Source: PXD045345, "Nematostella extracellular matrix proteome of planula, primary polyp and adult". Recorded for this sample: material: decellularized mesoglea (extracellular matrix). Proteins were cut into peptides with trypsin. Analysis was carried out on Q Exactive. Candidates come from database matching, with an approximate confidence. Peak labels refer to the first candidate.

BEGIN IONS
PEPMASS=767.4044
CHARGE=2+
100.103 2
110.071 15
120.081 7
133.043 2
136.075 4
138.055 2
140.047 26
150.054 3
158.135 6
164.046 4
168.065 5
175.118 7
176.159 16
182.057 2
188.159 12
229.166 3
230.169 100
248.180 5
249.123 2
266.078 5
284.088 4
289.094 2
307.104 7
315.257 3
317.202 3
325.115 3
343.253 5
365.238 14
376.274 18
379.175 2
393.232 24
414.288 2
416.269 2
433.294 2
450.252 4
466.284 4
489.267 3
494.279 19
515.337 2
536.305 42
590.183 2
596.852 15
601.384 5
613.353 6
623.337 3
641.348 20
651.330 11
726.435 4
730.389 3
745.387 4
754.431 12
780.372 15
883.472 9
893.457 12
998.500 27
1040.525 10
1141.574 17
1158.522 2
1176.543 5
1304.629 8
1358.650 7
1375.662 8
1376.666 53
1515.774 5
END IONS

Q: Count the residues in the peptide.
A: The peptide is 8 residues long.

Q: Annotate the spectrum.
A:
| m/z | ion |
|---|---|
| 376.274 | y1 |
| 536.305 | y2 |
| 651.330 | y3 |
| 780.372 | y4 |
| 893.457 | y5 |
| 1040.525 | y6 |
| 1141.574 | y7 |
| 393.232 | b1 |
| 494.279 | b2 |
| 641.348 | b3 |
| 754.431 | b4 |
| 883.472 | b5 |
| 998.500 | b6 |
| 1158.522 | b7 |
| 623.337 | b3-H2O |
| 365.238 | a1 |
| 466.284 | a2 |
| 613.353 | a3 |
| 726.435 | a4 |
| 249.123 | int. TF |
| 120.081 | immonium F |
| 133.043 | immonium C(cam) |
| 136.075 | immonium Y |
| 230.169 | cleaved tag |

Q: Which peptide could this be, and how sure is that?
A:
1. (+229.16)-YTFIEDC(+57.02)K(+229.16), probability 99%

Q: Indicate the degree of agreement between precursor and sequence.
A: The calculated m/z equals 767.4048; accordingly, the error equals -0.5 ppm.

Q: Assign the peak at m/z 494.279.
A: The peak at m/z 494.279 is b2: the first 2 residues (YT), charge 1+.

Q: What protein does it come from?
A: Uncharacterized protein (NEMVEDRAFT_v1g160314, A7RLY5), residues 362 to 369.